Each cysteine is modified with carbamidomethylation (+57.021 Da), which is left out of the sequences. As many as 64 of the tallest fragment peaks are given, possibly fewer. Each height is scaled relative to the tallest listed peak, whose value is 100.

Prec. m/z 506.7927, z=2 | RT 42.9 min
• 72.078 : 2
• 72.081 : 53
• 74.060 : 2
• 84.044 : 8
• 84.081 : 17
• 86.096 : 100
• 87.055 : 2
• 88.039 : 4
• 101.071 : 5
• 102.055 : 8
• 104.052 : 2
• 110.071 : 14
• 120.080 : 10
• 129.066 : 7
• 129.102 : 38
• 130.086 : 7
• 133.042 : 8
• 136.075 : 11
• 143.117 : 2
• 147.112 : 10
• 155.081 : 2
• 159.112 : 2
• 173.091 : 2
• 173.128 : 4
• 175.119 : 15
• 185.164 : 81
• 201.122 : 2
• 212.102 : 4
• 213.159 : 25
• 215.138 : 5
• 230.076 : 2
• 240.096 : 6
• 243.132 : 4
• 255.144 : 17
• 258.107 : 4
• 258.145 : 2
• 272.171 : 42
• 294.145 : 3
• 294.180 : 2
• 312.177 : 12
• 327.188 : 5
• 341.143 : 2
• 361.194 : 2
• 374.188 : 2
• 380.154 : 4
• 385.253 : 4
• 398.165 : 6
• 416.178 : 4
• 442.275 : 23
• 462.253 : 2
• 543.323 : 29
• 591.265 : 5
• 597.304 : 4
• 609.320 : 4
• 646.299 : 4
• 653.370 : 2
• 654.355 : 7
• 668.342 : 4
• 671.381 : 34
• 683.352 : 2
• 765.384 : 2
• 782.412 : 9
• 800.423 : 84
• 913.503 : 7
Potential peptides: {"VIEQTGIPR": "near certain"}
Chemical formula: C44H77N13O14
Theoretical neutral mass: 1011.5713 Da
Backbone bonds with an ion: 8 of 8
Order not fixed by the main ion series: none
Assignments:
V immonium: 72.08
T immonium: 74.06
E-H2O immonium: 84.04
L/I immonium: 86.10
Q immonium: 101.07
E immonium: 102.06
y1: 175.12
a2: 185.16
b2: 213.16
int IE-CO: 215.14
int EQ-H2O: 240.10
int IE: 243.13
y2-NH3: 255.14
int EQ: 258.11
y2: 272.17
y6-H2O++: 327.19
y3: 385.25
int EQTG: 416.18
y4: 442.28
y5: 543.32
y6-H2O: 653.37
y6-NH3: 654.36
y6: 671.38
y7-H2O: 782.41
y7: 800.42
y8: 913.50

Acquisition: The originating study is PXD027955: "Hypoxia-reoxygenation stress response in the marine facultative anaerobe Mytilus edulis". The analysed material came from Mytilus edulis. The sample: material: digestive gland mitochondria; extract: phosphoprotein enrichment; treatment: normoxic control. Proteolytic enzyme: trypsin. Instrument used: Q Exactive.